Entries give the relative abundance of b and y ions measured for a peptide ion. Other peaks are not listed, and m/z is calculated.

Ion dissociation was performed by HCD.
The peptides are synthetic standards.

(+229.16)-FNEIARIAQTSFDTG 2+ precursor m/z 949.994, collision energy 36
861.9543 : 100 b(13)++
620.3242 : 23 b(3)
804.4453 : 20 b(5)
730.9066 : 19 b(11)++
733.4082 : 19 b(4)
377.2386 : 17 b(1)
636.8668 : 12 b(9)++
687.3906 : 10 b(10)++
491.2816 : 9 b(2)
1279.6641 : 8 y(12)
1522.7496 : 8 y(14)
177.0870 : 7 y(2)
1166.5801 : 7 y(11)
572.8375 : 6 b(8)++
912.4781 : 6 b(14)++
960.5464 : 4 b(6)
1144.6676 : 4 b(8)
1408.7067 : 4 y(13)
1095.5430 : 3 y(10)
292.1139 : 2 y(3)
537.3189 : 2 b(7)++
1073.6305 : 2 b(7)
1272.7262 : 2 b(9)

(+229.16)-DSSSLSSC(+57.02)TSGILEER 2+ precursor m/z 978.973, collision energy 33
345.1971 : 100 b(1)
304.1616 : 78 y(2)
175.1190 : 77 y(1)
1612.7483 : 59 y(15)
719.3773 : 58 b(5)
1298.5731 : 57 b(11)
606.2932 : 48 b(4)
1238.5681 : 41 y(11)
1411.6572 : 29 b(12)
432.2292 : 28 b(2)
1151.5361 : 27 y(10)
1351.6522 : 16 y(12)
806.4093 : 15 b(6)
1525.7163 : 15 y(14)
519.2612 : 14 b(3)
1064.5040 : 14 y(9)
1438.6842 : 13 y(13)
716.3937 : 12 y(6)
1653.7839 : 12 b(14)
546.2882 : 10 y(4)
803.4258 : 10 y(7)
893.4413 : 10 b(7)
1524.7413 : 10 b(13)

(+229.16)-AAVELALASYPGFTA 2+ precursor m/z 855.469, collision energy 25
492.2453 : 100 y(5)
968.5978 : 34 b(8)
784.4766 : 26 b(6)
1055.6299 : 25 b(9)
897.5607 : 24 b(7)
655.3086 : 11 y(6)
600.3555 : 6 b(4)
713.4395 : 6 b(5)
301.2073 : 4 b(1)
1218.6931 : 4 b(10)
191.1026 : 2 y(2)

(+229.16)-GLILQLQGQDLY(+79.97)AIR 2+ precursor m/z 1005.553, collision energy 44
400.2757 : 100 b(2)
513.3598 : 76 b(3)
287.1917 : 51 b(1)
754.5024 : 45 b(5)
715.3539 : 40 y(5)
175.1190 : 39 y(1)
626.4438 : 39 b(4)
867.5865 : 14 b(6)
288.2030 : 8 y(2)
359.2401 : 7 y(3)
1015.4608 : 7 y(8)
995.6451 : 6 b(7)
830.3808 : 5 y(6)
602.2698 : 4 y(4)
1295.7521 : 3 b(10)
1052.6665 : 2 b(8)
1256.6035 : 2 y(10)
1180.7251 : 1 b(9)
1497.7461 : 1 y(12)

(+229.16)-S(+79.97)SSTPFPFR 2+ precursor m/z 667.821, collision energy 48
175.1190 : 100 y(1)
419.2401 : 36 y(3)
663.3613 : 30 y(5)
397.1686 : 10 b(1)
322.1874 : 7 y(2)
566.3085 : 6 y(4)
938.4730 : 6 y(8)
764.4090 : 5 y(6)
484.2006 : 4 b(2)
851.4410 : 3 y(7)

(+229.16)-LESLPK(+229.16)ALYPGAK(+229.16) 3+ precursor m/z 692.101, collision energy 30
737.4577 : 100 b(9)++
601.3871 : 72 y(4)
655.9260 : 46 b(8)++
701.9448 : 31 y(9)++
599.3840 : 23 b(7)++
764.4504 : 22 y(5)
672.4130 : 14 b(4)
802.0028 : 12 y(11)++
866.5241 : 12 y(12)++
343.2543 : 11 b(1)
563.8654 : 11 b(6)++
472.2969 : 8 b(2)
877.5345 : 8 y(6)
301.1972 : 6 y(4)++
376.2757 : 6 y(1)
559.3289 : 5 b(3)
948.5716 : 5 y(7)
504.3343 : 4 y(3)
758.4868 : 4 y(10)++
850.0134 : 3 b(12)++
1473.9081 : 3 b(9)
382.7289 : 2 y(5)++
447.3128 : 2 y(2)
814.4948 : 2 b(11)++
1310.8448 : 2 b(8)

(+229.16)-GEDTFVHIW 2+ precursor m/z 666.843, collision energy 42
779.3773 : 100 b(5)
878.4457 : 48 b(6)
632.3089 : 46 b(4)
531.2612 : 31 b(3)
205.0972 : 6 y(1)
416.2343 : 4 b(2)
318.1812 : 2 y(2)
287.1917 : 1 b(1)
455.2401 : 1 y(3)
508.2560 : 1 b(7)++
1015.5046 : 1 b(7)

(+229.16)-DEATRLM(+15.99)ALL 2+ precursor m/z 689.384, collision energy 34
345.1971 : 100 b(1)
401.7165 : 72 b(5)++
474.2397 : 45 b(2)
623.8368 : 39 b(9)++
245.1860 : 34 y(2)
545.2769 : 31 b(3)
567.2947 : 24 b(8)++
646.3245 : 22 b(4)
531.7762 : 16 b(7)++
458.2585 : 13 b(6)++
132.1019 : 10 y(1)
1033.5710 : 8 y(9)
904.5284 : 6 y(8)
802.4257 : 5 b(5)
517.2892 : 4 y(9)++
316.2231 : 2 y(3)

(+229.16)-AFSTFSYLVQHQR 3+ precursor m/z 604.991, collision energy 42
636.3555 : 100 b(4)
667.3634 : 79 y(5)
568.2950 : 62 y(4)
535.3077 : 61 b(3)
870.4559 : 49 b(6)
175.1190 : 48 y(1)
440.2365 : 48 y(3)
448.2757 : 48 b(2)
301.2073 : 47 b(1)
780.4475 : 38 y(6)
783.4238 : 36 b(5)
303.1775 : 32 y(2)
1030.5428 : 16 y(8)
943.5108 : 15 y(7)
220.6219 : 9 y(3)++
1033.5192 : 9 b(7)
334.1854 : 3 y(5)++
1146.6033 : 3 b(8)
284.6512 : 2 y(4)++
390.7274 : 2 y(6)++
1177.6113 : 2 y(9)